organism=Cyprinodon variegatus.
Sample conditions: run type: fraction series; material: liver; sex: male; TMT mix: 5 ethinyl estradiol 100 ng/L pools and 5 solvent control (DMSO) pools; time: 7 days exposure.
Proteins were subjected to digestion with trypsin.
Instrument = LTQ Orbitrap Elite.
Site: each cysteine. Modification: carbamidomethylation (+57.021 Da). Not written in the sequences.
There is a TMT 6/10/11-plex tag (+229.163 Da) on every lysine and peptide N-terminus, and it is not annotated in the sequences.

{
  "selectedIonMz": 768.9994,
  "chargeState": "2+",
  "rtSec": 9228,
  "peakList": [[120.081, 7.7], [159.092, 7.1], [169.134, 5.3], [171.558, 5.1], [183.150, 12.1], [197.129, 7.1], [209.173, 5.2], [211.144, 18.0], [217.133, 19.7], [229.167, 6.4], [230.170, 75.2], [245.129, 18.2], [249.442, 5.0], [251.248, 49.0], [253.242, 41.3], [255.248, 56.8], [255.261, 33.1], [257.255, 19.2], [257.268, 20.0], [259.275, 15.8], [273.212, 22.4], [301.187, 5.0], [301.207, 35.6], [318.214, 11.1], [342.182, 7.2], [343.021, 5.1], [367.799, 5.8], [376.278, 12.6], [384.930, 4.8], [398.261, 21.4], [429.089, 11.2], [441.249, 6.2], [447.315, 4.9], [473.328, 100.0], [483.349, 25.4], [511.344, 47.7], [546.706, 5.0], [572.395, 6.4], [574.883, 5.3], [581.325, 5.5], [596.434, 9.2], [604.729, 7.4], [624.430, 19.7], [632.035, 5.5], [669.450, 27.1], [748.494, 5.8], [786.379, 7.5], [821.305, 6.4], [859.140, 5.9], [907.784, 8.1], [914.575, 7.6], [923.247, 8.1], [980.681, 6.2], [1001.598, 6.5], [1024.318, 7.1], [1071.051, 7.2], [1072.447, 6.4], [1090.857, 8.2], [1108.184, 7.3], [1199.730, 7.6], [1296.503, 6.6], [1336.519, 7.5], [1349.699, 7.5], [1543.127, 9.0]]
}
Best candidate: APLLPFPVPK (0.99)
Error: -0.2 ppm | Intensity explained: 43% | Cleavages seen: 8 of 9 | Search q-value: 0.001 | Precursor neutral mass: 1535.984 Da
Peak annotations:
376.278,y1
473.328,y2
572.395,y3
669.450,y4
301.207,b1
398.261,b2
511.344,b3
624.430,b4
273.212,a1
483.349,a3
596.434,a4
342.182,PFP internal
441.249,PFPV internal
120.081,imm. F
230.170,intact tag